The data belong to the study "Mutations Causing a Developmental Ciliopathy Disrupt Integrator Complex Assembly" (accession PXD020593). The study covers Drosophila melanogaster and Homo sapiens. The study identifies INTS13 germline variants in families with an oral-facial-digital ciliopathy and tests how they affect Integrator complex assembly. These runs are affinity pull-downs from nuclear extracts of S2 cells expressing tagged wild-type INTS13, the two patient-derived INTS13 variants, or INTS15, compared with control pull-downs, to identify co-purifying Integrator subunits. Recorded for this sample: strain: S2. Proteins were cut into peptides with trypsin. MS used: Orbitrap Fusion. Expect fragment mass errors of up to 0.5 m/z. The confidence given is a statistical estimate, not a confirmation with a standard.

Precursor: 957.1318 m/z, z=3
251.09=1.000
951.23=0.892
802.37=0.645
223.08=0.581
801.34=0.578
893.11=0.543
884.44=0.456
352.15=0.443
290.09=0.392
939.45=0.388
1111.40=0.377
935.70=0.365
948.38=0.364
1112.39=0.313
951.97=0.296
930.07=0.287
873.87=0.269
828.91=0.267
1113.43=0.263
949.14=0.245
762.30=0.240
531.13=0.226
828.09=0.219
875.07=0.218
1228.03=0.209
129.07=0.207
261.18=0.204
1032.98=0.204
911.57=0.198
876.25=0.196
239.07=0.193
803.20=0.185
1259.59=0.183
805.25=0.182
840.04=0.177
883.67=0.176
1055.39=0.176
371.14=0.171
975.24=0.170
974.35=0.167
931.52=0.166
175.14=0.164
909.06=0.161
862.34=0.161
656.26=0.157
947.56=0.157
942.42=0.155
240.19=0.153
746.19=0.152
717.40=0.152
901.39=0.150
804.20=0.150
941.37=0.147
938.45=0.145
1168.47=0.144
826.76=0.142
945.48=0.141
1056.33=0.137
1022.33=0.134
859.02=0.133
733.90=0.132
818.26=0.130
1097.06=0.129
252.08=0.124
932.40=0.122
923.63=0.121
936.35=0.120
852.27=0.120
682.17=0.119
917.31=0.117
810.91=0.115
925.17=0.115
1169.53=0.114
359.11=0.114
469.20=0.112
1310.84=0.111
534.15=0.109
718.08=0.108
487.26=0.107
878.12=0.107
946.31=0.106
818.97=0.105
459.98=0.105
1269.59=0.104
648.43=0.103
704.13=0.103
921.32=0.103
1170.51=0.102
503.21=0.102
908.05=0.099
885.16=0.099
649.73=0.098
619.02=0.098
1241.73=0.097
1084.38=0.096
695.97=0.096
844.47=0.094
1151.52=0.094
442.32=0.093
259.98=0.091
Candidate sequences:
#1 HLTPEVQHNIFM(+15.99)HTINHSADNLER (99%)
Mods: oxidation on M12 | Chemical formula: C123H189N39O39S | Error: +0.4 ppm | Intensity explained: 30% | Bonds covered: 14 of 23 | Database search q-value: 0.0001 | Organism: Drosophila melanogaster | Measured neutral mass: 2868.374 Da | Stretches of unproven order: H1-L2, P4-E5, N9-M12, H17-S18, A19-D20, N21-E23
Peak annotations: 175.14 y1, 223.08 a2, 251.09 b2, 290.09 b5++, 352.15 b3, 531.13 y4, 704.13 y12++, 717.40 y6, 801.34 b13++, 805.25 b7, 941.37 y8, 942.42 b8, 951.23 parent-H2O+++, 1032.98 y17++, 1055.39 y9, 1097.06 y18++, 1151.52 b10-H2O or y10-NH3, 1168.47 y10, 1259.59 y21++, 1269.59 y11